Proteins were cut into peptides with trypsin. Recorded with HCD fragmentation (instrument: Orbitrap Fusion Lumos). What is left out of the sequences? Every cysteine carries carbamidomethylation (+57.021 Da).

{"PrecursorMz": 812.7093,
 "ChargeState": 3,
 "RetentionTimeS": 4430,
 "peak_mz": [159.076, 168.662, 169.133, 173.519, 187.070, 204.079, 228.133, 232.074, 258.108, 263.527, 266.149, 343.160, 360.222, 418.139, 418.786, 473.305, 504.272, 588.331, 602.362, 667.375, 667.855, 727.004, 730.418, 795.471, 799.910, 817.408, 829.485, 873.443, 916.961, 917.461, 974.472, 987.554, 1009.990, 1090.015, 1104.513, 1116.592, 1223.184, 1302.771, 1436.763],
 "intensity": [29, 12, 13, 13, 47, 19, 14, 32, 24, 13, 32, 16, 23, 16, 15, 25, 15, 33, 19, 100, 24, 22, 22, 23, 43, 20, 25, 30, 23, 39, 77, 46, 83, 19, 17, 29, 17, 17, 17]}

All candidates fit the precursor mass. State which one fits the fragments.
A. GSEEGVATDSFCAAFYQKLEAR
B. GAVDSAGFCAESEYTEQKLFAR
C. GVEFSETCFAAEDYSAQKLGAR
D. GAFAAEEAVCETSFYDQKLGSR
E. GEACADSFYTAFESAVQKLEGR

Choose E, GEACADSFYTAFESAVQKLEGR. Tally of matched b and y ions: 0 for A, 2 for B, 0 for C, 0 for D and 15 for E.

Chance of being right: 0.99
Fragment annotation:
- 602.362: y5+
- 730.418: y6+
- 829.485: y7+
- 987.554: y9+
- 1116.592: y10+
- 667.855: y12++
- 799.910: y14++
- 873.443: y15++
- 916.961: y16++
- 974.472: y17++
- 1009.990: y18++
- 1090.015: y19++
- 727.004: y19+++
- 187.070: b2+
- 258.108: b3+
- 418.139: b4+
- 159.076: a2+
- 204.079: internal AC-CO
- 228.133: internal VQ
- 232.074: internal AC
- 917.461: y16++ isotope